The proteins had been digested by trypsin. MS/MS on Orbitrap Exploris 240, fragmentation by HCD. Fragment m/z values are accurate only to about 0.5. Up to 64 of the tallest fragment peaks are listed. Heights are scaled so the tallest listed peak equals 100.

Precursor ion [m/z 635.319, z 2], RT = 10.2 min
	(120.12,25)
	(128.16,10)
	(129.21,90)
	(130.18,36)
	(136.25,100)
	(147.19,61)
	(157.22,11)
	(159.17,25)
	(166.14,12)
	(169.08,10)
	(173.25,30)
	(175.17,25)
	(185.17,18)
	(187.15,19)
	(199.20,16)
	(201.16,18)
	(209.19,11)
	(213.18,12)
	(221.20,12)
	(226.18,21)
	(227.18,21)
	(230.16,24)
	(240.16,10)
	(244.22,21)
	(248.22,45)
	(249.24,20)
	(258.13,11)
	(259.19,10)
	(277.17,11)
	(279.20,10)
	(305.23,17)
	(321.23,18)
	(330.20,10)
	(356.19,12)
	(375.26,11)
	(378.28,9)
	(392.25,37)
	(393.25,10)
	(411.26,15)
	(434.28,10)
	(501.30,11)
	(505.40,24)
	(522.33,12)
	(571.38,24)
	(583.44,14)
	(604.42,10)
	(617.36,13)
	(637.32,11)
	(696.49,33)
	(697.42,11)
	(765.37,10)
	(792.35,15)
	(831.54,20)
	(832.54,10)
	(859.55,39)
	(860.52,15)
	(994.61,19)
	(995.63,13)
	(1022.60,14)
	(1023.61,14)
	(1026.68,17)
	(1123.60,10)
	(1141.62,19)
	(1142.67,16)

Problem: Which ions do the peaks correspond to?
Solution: {"imm. Y": 136.25, "y1-H2O": 129.21, "y1": 147.19, "y2": 248.22, "y4": 392.25, "y11(2+)": 571.38, "y5": 505.40, "b2-H2O": 226.18, "b2": 244.22, "y11": 1141.62, "y10": 1026.68, "y3": 305.23, "y11 isotope": 1142.67, "b10": 1022.60, "y4-NH3 or y7-H2O(2+)": 375.26, "y6": 604.42, "b11": 1123.60, "b7": 765.37, "y4 isotope": 393.25}

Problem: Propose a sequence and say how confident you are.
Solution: KDGSDYVISGTK
Chance of being right: 99%

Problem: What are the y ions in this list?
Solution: y1, y2, y3, y4, y5, y6, y10 and y11.